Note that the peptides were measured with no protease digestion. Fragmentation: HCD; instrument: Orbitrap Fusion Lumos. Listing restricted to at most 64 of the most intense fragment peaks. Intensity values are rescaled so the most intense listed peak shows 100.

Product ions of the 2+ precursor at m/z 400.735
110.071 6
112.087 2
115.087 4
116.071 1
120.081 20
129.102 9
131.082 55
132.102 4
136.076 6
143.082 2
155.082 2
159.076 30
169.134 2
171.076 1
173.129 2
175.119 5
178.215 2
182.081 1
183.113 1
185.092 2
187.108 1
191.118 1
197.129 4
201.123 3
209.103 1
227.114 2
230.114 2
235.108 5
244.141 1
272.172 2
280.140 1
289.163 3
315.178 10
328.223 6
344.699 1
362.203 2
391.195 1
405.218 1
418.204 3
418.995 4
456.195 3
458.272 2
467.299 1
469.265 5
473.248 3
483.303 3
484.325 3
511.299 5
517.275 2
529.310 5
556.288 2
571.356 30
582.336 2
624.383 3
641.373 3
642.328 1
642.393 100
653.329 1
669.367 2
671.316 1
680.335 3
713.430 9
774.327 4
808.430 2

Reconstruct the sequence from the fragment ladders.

Precursor: m/z 400.735; charge: 2+; neutral mass: 799.455 Da.

Here is the y series, read from the C-terminus and starting from water plus a proton (19.018):
y1 132.102: +113.084 = L/I
y3 328.223: +196.121 = a gap that may be P + V (this step gives no order)
y4 484.325: +156.102 = R
y5 571.356: +87.031 = S
y6 642.393: +71.037 = A
y7 713.430: +71.037 = A
From the last y ion up to MH+: 87.03 = S

In the b series, reading runs from the N-terminus and begins at a proton (1.007):
b2 159.076: +158.069 = a gap that may be A + S, or G + T (this step gives no order)
b3 230.114: +71.038 = A
b5 473.248: +243.134 = a gap that may be D + K, or R + S (this step gives no order)
b7 669.367: +196.119 = a gap that may be P + V (this step gives no order)
Subtracting water and the last b ion from MH+: 113.09 = L/I

Putting the steps together: SAASR[196.119]L. This is not a full sequence. Any L could be I.

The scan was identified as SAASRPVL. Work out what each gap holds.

196.119 Da is PV, whose residues add up to 196.121.
Peptide mass: 799.455 Da (calculated).

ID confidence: very strong, 99%
Peak labels: {"imm(R-NH3)": 112.087, "int(AA-CO)": 115.087, "a2": 131.082, "y1": 132.102, "int(AA)": 143.082, "b2": 159.076, "int(PV-CO)": 169.134, "int(PV)": 197.129, "b3": 230.114, "int(SR)": 244.141, "int(ASR)": 315.178, "y3": 328.223, "y4-NH3": 467.299, "b5": 473.248, "y4": 484.325, "y5": 571.356, "y6-H2O": 624.383, "a7": 641.373, "y6": 642.393, "b7": 669.367, "y7": 713.430}